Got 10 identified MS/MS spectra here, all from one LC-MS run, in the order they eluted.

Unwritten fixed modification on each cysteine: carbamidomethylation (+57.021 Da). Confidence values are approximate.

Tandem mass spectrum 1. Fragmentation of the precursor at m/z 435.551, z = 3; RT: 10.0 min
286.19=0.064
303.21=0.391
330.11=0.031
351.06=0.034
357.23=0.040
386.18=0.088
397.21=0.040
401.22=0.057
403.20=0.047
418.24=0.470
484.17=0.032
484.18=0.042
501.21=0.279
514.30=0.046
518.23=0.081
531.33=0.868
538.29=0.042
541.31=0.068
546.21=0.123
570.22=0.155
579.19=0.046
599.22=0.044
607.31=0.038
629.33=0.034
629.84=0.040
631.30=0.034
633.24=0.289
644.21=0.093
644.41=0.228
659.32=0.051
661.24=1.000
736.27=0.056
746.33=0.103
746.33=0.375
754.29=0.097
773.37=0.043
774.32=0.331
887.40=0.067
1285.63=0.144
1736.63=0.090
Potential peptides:
  DNRDCIIDKR, probability 99%
Elemental formula: C51H89N19O19S
Calculated monoisotopic mass: 1303.6303 Da
Stretches of unproven order: D1-N2, K9-R10
Interpreted peaks: 286.19 [y2-17], 303.21 [y2], 386.18 [b3], 401.22 [y3-17], 418.24 [y3], 484.18 [b4-17], 501.21 [b4], 514.30 [y4-17], 531.33 [y4], 538.29 [y8^2+], 546.21 [int NRDC], 633.24 [a5], 644.21 [b5-17], 644.41 [y5], 661.24 [b5], 746.33 [a6], 774.32 [b6], 887.40 [b7]

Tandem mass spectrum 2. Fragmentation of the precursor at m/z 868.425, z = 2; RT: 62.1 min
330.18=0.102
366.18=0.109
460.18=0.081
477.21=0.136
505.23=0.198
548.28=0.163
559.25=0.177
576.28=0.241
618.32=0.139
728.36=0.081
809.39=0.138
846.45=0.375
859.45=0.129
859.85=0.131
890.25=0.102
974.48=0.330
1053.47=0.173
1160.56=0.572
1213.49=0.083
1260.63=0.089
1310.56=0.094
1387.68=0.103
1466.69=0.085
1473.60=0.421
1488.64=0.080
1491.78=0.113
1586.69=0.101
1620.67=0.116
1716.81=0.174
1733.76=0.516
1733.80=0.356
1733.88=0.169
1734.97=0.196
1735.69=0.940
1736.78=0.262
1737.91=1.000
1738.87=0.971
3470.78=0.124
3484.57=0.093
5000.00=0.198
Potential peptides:
  AYNQVWDLQIDENK, probability 99%
Elemental formula: C77H114N20O26
Calculated monoisotopic mass: 1734.8213 Da
Stretches of unproven order: A1-N3, L8-Q9, D11-K14
Interpreted peaks: 460.18 [b4-17], 477.21 [b4], 505.23 [y4], 548.28 [a5], 559.25 [b5-17], 576.28 [b5], 618.32 [y5], 728.36 [y6-18], 859.45 [y7], 974.48 [y8], 1160.56 [y9], 1387.68 [y11]

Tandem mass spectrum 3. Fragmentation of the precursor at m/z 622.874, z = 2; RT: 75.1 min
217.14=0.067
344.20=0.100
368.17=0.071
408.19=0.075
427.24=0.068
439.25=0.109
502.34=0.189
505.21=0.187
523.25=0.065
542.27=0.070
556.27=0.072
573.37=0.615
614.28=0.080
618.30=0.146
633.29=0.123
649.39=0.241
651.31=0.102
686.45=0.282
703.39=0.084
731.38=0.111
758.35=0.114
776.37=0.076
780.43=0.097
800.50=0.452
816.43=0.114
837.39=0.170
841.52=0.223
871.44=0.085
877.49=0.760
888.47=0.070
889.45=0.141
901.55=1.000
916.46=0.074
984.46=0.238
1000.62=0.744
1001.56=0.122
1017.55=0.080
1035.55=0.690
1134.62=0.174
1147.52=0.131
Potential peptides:
  VMLTNLATILR, probability 99%
Elemental formula: C55H101N15O15S
Calculated monoisotopic mass: 1243.7322 Da
Stretches of unproven order: V1-L3, T8-R11
Interpreted peaks: 344.20 [b3], 427.24 [b4-18], 502.34 [y4], 542.27 [b5-17], 573.37 [y5], 686.45 [y6], 800.50 [y7], 901.55 [y8]

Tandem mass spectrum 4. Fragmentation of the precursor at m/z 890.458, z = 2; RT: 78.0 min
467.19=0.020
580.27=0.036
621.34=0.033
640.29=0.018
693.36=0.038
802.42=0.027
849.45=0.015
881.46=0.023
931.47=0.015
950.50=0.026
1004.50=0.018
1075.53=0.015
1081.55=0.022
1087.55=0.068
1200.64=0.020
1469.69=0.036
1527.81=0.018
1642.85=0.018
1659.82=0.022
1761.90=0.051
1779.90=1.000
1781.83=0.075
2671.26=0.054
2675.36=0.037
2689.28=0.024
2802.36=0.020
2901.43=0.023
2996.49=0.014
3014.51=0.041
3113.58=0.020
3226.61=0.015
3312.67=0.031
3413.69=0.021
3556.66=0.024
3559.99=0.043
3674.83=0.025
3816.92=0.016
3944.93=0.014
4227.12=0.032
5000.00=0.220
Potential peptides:
  HDDVLLHTLDLAFDR, probability 90%
Elemental formula: C79H122N22O25
Calculated monoisotopic mass: 1778.8951 Da
Stretches of unproven order: D3-V4, L9-D10, L11-R15
Interpreted peaks: 467.19 [b4], 580.27 [b5], 621.34 [y5], 693.36 [b6], 849.45 [y7], 881.46 [parent-18^2+], 931.47 [b8], 950.50 [y8], 1087.55 [y9], 1200.64 [y10], 1527.81 [y13], 1642.85 [y14], 1779.90 [parent]

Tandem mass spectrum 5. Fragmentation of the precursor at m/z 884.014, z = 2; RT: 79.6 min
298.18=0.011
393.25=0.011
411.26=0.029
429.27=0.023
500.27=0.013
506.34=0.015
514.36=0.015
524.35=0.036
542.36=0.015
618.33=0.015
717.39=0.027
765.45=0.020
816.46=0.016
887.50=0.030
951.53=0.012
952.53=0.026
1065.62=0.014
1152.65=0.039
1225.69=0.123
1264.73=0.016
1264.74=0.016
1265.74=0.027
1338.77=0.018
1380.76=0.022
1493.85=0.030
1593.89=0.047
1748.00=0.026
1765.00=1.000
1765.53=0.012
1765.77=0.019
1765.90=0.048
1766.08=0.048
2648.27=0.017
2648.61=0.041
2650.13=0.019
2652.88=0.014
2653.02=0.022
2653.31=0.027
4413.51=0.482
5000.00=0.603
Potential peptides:
  LTLTLPQIAVVGAQSAGK, probability 90%
Elemental formula: C79H139N21O24
Calculated monoisotopic mass: 1766.0302 Da
Stretches of unproven order: L1-T4, P6-I8, G12-K18
Interpreted peaks: 411.26 [b4-18], 429.27 [b4], 514.36 [a5], 524.35 [b5-18], 542.36 [b5], 618.33 [y7], 717.39 [y8], 816.46 [y9], 887.50 [y10], 1225.69 [y13], 1338.77 [y14]

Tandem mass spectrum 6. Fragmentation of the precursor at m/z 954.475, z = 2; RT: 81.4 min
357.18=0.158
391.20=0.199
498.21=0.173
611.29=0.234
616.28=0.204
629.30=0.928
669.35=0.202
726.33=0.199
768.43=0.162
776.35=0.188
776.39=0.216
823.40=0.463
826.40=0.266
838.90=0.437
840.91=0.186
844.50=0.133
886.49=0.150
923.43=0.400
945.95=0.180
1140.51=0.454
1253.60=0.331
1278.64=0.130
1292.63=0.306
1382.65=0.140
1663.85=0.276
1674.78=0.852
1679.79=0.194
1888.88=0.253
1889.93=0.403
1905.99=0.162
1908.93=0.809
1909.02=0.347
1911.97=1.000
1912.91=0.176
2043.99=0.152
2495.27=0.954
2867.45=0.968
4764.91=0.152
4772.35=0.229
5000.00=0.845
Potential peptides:
  VNAQLELWEVDLYCR, probability 90%
Elemental formula: C85H130N22O26S
Calculated monoisotopic mass: 1906.9247 Da
Stretches of unproven order: V1-L5, W8-V10, D11-L12, Y13-R15
Interpreted peaks: 498.21 [y3], 726.33 [y5], 768.43 [b7], 945.95 [parent-17^2+], 1140.51 [y8], 1253.60 [y9], 1382.65 [y10]

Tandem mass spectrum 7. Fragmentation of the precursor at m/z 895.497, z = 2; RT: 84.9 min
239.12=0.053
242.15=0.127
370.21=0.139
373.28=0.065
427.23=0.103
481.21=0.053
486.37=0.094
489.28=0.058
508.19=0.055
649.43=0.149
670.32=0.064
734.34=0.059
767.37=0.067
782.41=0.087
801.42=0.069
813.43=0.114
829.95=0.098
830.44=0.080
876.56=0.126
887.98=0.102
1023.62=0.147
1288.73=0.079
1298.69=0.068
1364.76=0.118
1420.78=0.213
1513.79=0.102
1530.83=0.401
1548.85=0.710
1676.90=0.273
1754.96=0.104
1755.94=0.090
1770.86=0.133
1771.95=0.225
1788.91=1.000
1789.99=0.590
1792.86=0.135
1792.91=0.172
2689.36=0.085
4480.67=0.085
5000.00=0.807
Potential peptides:
  IQQGPNEFNIYLLLK, probability 99%
Elemental formula: C84H132N20O23
Calculated monoisotopic mass: 1788.9774 Da
Stretches of unproven order: P5-E7, N9-I10, L13-K15
Interpreted peaks: 242.15 [b2], 370.21 [b3], 373.28 [y3], 427.23 [b4], 486.37 [y4], 649.43 [y5], 767.37 [b7], 829.95 [y14-18^2+], 830.44 [y14-17^2+], 876.56 [y7], 1023.62 [y8], 1420.78 [y12], 1513.79 [b13-17], 1530.83 [y13-18], 1548.85 [y13], 1676.90 [y14], 1789.99 [parent]

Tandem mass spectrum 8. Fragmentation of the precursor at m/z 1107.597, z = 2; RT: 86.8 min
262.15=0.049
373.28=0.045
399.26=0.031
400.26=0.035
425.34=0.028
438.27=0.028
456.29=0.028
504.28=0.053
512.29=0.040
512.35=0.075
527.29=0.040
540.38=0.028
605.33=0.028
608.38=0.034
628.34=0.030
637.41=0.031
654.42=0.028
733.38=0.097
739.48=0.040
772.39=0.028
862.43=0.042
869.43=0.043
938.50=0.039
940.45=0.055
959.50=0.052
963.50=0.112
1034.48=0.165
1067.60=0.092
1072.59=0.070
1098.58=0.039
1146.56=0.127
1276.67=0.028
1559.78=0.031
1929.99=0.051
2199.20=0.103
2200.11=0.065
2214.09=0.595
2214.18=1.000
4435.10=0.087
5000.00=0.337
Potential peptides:
  ATILLGGLDNVLGDEGATEISR, probability 90%
Elemental formula: C94H160N26O35
Calculated monoisotopic mass: 2213.1539 Da
Stretches of unproven order: A1-L4, G6-L8, D9-V11, G13-D14, G16-A17, E19-I20, S21-R22
Interpreted peaks: 262.15 [y2], 399.26 [b4], 504.28 [y4], 512.35 [b5], 605.33 [y5], 608.38 [b7-18], 733.38 [y7], 739.48 [b8], 862.43 [y8], 1034.48 [y10], 1067.60 [b11], 1098.58 [parent-18^2+], 2214.18 [parent]

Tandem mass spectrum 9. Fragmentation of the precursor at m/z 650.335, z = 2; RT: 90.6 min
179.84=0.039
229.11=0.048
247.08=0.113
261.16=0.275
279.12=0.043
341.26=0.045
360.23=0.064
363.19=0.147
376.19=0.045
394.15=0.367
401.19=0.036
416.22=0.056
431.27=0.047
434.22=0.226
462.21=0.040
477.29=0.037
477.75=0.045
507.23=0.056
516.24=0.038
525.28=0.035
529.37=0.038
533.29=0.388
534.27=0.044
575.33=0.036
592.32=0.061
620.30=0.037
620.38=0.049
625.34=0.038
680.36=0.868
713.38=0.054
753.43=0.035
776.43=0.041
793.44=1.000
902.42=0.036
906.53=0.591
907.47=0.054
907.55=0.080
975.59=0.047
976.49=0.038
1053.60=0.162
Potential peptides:
  DMFLLFVATDK, probability 99%
Elemental formula: C61H94N12O17S
Calculated monoisotopic mass: 1298.6581 Da
Stretches of unproven order: D1-M2, T9-K11
Interpreted peaks: 247.08 [b2], 261.16 [int FL], 279.12 [int MF], 360.23 [int LFV], 363.19 [y3], 394.15 [b3], 416.22 [y4-18], 431.27 [int LFVA], 434.22 [y4], 507.23 [b4], 533.29 [y5], 592.32 [a5], 620.30 [b5], 680.36 [y6], 776.43 [y7-17], 793.44 [y7], 906.53 [y8], 1053.60 [y9]

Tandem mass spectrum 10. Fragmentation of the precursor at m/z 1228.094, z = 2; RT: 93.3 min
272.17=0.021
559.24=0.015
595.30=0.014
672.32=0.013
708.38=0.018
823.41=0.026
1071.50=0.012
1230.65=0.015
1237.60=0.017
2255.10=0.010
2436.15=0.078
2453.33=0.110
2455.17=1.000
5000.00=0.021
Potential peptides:
  EATADALNWVFSPMVDIAHDPR, probability 90%
Elemental formula: C109H163N29O34S
Calculated monoisotopic mass: 2454.1638 Da
Stretches of unproven order: E1-A2, T3-A6, N8-V10, S12-V15, A18-D20, P21-R22
Interpreted peaks: 272.17 [y2], 559.24 [b6], 595.30 [y5], 672.32 [b7], 708.38 [y6], 823.41 [y7], 1071.50 [b10], 1237.60 [y11], 2255.10 [y20], 2455.17 [parent]

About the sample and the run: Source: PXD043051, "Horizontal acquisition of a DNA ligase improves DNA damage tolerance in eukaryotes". Material from Adineta vaga was analysed. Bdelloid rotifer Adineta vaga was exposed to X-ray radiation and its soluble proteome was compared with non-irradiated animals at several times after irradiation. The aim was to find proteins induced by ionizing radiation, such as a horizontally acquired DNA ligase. Experimental condition: material: whole animal soluble protein extract. Digest: trypsin. The instrument in this experiment was timsTOF Pro.